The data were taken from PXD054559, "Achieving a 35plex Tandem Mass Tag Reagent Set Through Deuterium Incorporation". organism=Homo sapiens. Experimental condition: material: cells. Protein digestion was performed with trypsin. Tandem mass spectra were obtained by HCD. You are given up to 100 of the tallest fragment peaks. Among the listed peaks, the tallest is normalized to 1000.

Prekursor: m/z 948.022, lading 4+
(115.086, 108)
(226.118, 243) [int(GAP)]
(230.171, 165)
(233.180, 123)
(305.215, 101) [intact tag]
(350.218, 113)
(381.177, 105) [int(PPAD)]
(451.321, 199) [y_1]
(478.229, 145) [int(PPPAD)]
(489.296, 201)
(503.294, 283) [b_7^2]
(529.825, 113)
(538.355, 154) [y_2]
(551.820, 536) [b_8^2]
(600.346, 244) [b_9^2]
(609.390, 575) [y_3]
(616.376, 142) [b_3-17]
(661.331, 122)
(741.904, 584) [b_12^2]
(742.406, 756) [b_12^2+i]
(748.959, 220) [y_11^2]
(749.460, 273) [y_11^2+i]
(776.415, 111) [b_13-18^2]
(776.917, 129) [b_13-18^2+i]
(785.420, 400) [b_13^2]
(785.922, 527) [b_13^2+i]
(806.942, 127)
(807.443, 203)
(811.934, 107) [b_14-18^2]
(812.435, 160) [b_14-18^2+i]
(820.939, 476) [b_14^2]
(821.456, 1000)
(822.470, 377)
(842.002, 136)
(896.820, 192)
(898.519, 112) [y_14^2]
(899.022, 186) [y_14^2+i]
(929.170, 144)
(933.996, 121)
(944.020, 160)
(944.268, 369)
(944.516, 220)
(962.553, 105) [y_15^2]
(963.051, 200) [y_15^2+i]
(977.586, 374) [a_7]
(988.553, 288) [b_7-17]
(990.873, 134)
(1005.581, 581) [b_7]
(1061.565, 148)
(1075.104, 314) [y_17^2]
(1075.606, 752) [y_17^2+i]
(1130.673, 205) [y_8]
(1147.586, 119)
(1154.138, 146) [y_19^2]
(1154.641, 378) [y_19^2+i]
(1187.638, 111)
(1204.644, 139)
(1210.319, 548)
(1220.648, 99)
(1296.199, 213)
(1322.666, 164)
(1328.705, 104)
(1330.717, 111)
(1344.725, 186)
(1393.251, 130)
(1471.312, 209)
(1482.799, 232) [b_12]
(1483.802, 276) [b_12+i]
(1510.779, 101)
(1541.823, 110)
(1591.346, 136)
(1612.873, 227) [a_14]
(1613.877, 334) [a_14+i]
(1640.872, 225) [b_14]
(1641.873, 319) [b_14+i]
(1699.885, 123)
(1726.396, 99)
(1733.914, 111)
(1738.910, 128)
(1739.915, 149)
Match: (+304.21)-TARPFGAPPPADSAPQQNGQPLRPLVPDASK(+304.21), 0.90
Modified residues: a TMTpro tag on the N-terminus and a TMTpro tag on K31 | Formula: C156[13C]14H272N44[15N]4O49 | Calculated monoisotopic mass: 3788.0619 Da | Matched intensity: 61% | Bond coverage: 13 of 30 | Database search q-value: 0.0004 | Organism: Homo sapiens | Neutral mass: 3788.059 Da | Order taken from the database: T1-A7, P10-D12, P15-Q16, N18-Q20, P21-R23, P24-D28